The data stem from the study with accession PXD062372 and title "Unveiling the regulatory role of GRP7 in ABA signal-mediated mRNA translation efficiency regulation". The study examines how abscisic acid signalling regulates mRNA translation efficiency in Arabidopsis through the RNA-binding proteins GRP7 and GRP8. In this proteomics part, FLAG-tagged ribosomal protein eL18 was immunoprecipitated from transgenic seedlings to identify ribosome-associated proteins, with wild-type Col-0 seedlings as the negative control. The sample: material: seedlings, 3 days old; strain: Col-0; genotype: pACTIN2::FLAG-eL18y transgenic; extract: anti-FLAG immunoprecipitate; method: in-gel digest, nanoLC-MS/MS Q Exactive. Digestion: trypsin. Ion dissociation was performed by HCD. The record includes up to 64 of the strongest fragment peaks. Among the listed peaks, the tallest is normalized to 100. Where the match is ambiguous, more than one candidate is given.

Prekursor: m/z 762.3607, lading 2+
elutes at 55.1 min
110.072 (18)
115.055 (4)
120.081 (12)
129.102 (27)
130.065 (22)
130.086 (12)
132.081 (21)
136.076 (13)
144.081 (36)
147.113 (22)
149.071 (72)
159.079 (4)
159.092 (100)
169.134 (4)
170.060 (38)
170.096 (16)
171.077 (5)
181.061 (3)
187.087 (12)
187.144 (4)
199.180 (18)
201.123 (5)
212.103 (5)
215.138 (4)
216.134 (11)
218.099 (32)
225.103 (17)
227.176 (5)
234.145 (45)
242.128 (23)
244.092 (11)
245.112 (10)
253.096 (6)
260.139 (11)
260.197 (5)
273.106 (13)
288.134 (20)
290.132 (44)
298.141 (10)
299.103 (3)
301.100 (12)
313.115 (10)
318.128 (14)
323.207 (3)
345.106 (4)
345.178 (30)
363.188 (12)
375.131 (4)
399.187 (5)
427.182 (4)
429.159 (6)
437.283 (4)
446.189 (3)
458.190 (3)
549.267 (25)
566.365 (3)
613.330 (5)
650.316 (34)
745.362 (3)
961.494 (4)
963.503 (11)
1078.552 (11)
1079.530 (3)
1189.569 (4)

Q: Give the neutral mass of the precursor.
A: 1522.707 Da, found by subtracting 1.00728 from the m/z and multiplying the difference by 2.

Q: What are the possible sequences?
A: WMQDSLITWESK (prob. 0.99)

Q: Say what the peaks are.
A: [(129.102, "y1-H2O"), (130.086, "y1-NH3"), (147.113, "y1"), (159.092, "imm. W"), (216.134, "y2-H2O"), (234.145, "y2"), (290.132, "a2"), (318.128, "b2"), (345.178, "y3-H2O"), (363.188, "y3"), (429.159, "b3-NH3"), (446.189, "b3"), (549.267, "y4"), (650.316, "y5"), (963.503, "y8"), (1078.552, "y9"), (1189.569, "y10-NH3")]

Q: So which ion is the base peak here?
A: That's imm. W at m/z 159.092, in other words the immonium ion of tryptophan.